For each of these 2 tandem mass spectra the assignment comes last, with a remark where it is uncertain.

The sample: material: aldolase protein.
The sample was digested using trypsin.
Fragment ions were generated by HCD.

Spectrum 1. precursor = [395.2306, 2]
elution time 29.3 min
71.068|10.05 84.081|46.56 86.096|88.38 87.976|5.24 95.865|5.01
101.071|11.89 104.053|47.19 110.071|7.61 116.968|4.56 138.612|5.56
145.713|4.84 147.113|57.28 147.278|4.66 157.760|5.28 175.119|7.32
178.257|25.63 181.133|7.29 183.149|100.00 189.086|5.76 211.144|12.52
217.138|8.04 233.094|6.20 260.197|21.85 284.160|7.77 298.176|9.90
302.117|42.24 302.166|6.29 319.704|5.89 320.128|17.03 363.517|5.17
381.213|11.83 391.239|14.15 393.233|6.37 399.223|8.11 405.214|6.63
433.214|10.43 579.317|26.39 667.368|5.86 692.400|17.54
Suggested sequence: PISTMIK
Probability correct: 50%
Runners-up: PISTMLK 50%
Neutral mass: 788.447 Da
Identified fragments (best match):
| m/z | ion |
|---|---|
| 84.08 | immonium K-NH3 |
| 86.10 | immonium L/I |
| 104.05 | immonium M |
| 147.11 | y1 |
| 183.15 | a2 |
| 189.09 | internal ST |
| 211.14 | b2 |
| 233.09 | internal TM |
| 260.20 | y2 |
| 298.18 | b3 |
| 302.12 | internal STM-H2O |
| 320.13 | internal STM |
| 381.21 | b4-H2O |
| 391.24 | y3 |
| 399.22 | b4 |
| 433.21 | internal ISTM |
| 579.32 | y5 |
| 692.40 | y6 |

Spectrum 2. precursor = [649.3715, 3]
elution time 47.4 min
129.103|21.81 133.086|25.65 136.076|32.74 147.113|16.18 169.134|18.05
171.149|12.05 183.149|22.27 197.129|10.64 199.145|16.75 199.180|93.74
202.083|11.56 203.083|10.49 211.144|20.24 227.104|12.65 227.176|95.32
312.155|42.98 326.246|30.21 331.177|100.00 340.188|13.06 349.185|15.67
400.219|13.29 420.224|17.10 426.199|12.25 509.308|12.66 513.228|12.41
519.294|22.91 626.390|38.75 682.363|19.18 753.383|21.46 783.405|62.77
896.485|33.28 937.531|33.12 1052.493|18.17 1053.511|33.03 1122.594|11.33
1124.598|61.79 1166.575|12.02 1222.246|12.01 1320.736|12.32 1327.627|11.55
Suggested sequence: LLVVSNPVDILTYVAW(ox)K
Probability correct: 80%
Runners-up: LIVVSNPVDILTYVAW(ox)K 10%
Neutral mass: 1945.093 Da
Identified fragments (best match):
| m/z | ion |
|---|---|
| 129.10 | y1-H2O |
| 136.08 | immonium Y |
| 147.11 | y1 |
| 169.13 | internal PV-CO |
| 171.15 | internal VV-CO |
| 197.13 | internal PV |
| 199.15 | internal VV |
| 199.18 | a2 |
| 202.08 | internal SN |
| 227.18 | b2 |
| 312.16 | internal PVD |
| 326.25 | b3 |
| 331.18 | y2-H2O |
| 349.19 | y2 |
| 400.22 | internal VVSN |
| 420.22 | y3 |
| 426.20 | internal NPVD |
| 519.29 | y4 |
| 626.39 | b6 |
| 682.36 | y5 |
| 783.41 | y6 |
| 896.49 | y7 |
| 937.53 | b9 |
| 1124.60 | y9 |
| 1320.74 | y11 |